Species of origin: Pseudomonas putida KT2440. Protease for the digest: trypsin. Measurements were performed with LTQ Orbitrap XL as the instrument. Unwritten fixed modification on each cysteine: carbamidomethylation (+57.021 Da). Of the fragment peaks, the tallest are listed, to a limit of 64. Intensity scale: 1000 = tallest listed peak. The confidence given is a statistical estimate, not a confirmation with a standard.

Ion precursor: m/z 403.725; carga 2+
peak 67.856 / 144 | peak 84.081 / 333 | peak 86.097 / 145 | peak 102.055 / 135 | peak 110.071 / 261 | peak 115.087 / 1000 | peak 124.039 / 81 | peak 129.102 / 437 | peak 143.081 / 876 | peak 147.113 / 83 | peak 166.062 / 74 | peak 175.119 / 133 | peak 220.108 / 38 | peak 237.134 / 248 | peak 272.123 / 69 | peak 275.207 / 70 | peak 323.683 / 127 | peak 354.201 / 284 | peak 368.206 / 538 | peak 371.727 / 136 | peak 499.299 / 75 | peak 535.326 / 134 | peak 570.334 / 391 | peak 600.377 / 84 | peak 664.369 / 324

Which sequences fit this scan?
1. AAEIM(+15.99)KK [very high]

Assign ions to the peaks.
147.113  y1
275.207  y2
535.326  y4
664.369  y5
368.206  y6²⁺
143.081  b2
272.123  b3
129.102  y1-H2O
323.683  y5-H2O²⁺
115.087  a2
371.727  precursor-CH4SO²⁺
84.081  immonium K-NH3
86.097  immonium L/I
102.055  immonium E

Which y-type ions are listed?
y1, y2, y4, y5 and y6.

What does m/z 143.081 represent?
m/z 143.081 is due to b2, that is, the first 2 residues (AA), charge 1+.

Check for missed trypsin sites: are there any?
The peptide has 1, after K6.